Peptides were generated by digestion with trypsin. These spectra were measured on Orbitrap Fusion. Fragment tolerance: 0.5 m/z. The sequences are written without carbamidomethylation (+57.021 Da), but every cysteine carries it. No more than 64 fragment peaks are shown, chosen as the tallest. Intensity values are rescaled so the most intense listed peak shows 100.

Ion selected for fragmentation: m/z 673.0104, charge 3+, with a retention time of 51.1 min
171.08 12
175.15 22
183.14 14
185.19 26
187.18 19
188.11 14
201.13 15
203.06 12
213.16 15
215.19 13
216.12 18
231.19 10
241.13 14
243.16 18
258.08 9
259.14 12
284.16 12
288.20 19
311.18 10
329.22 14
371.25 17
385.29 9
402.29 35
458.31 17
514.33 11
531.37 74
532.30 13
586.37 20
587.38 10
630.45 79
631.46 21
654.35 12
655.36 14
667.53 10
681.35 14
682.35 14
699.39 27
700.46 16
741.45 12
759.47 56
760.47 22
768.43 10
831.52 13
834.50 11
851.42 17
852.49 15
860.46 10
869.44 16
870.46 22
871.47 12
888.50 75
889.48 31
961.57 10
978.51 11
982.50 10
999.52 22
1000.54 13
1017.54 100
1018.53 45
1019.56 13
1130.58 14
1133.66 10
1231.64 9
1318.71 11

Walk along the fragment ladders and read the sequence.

With a charge of 3+, the precursor at m/z 673.0104 amounts to 2016.009 Da as a neutral molecule.

y ladder, read from the C-terminal end, beginning with water plus a proton (19.018):
y1 175.15: +156.13 = R
y2 288.20: +113.05 = L/I
y3 402.29: +114.09 = N
y4 531.37: +129.08 = E
y5 630.45: +99.08 = V
y6 759.47: +129.02 = E
y7 888.50: +129.03 = E
y8 1017.54: +129.04 = E
y9 1130.58: +113.04 = L/I
y10 1231.64: +101.06 = T
y11 1318.71: +87.07 = S
Subtracting the last y ion from MH+: 698.31 = a gap (residues unknown)

b ions: N-terminus first, starting mass one proton (1.007):
b2 216.12: +215.11 = possibly K/Q + S, or N + T
b3 329.22: +113.10 = L/I
b4 458.31: +129.09 = E
b5 586.37: +128.06 = K/Q
b6 699.39: +113.02 = L/I

From these steps alone: [215.11 Da]LE(K/Q)LSTLEEEVENLR. Leu and Ile weigh the same, so both are written L.

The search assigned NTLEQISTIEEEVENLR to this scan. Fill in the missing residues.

NT weighs 215.091, for the gap of 215.11.
Peptide mass: 2016.001 Da (calculated).

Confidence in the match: firm
Fragment ions: 1017.54: y8, 630.45: y5, 888.50: y7, 531.37: y4, 759.47: y6, 1018.53: y8 13C, 402.29: y3, 889.48: y7 13C, 699.39: b6, 175.15: y1, 999.52: y8-H2O, 760.47: y6 13C, 870.46: y7-H2O or b8-NH3, 631.46: y5 13C, 586.37: b5, 288.20: y2, 216.12: b2, 458.31: b4, 700.46: b6 13C, 869.44: b8-H2O, 1130.58: y9, 681.35: b6-H2O, 329.22: b3, 532.30: y4 13C, 741.45: y6-H2O, 1318.71: y11, 514.33: y4-NH3, 768.43: b7-H2O, 587.38: b5 13C, 311.18: b3-H2O, 385.29: y3-NH3, 1231.64: y10